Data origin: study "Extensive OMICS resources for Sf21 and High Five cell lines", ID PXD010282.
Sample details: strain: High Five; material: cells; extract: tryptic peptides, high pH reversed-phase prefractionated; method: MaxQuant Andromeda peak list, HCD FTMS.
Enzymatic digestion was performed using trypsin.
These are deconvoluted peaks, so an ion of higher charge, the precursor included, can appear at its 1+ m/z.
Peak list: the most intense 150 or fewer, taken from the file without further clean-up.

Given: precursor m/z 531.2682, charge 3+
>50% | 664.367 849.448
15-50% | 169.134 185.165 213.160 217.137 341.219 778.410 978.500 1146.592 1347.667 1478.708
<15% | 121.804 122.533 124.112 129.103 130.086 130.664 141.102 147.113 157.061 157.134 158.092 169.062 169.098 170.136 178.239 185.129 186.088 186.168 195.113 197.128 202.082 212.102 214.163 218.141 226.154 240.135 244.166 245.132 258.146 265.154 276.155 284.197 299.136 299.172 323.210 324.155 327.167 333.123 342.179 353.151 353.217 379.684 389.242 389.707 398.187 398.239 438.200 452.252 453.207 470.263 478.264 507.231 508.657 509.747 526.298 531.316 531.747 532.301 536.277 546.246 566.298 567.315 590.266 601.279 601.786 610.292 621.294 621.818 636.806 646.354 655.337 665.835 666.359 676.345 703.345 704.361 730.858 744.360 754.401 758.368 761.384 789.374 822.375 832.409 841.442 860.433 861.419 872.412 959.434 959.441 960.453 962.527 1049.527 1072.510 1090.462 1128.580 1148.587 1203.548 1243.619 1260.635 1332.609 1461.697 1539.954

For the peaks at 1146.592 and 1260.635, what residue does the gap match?
Subtraction gives 114.043, which matches the residue mass of asparagine (N) (114.043).

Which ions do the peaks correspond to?
129.103: y(1)-H2O
130.086: y(1)-NH3
147.113: y(1)
217.137: a(2)
218.141: a(2) M+1
245.132: b(2)
258.146: y(2)-H2O
276.155: y(2)
299.136: internal SNP
333.123: internal MSN
389.242: y(3)
453.207: internal HSVE
526.298: y(4)
621.818: y(11)-H2O^2
655.337: y(5)
730.858: y(13)-H2O^2
841.442: y(7)
978.500: y(8)
1128.580: y(10)-H2O
1146.592: y(10)
1203.548: b(11)
1260.635: y(11)
1347.667: y(12)
1478.708: y(13)

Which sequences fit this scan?
1) LMSNPAHSVEHIEK (confident)

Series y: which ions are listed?
y1, y2, y3, y4, y5, y7, y8, y10, y11, y12 and y13.

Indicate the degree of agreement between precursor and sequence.
The m/z calculates to 531.2681, so the error is +0.2 ppm.

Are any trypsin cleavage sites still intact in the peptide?
No.

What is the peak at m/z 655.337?
m/z 655.337, ion y(5), the last 5 residues (EHIEK), charge 1+.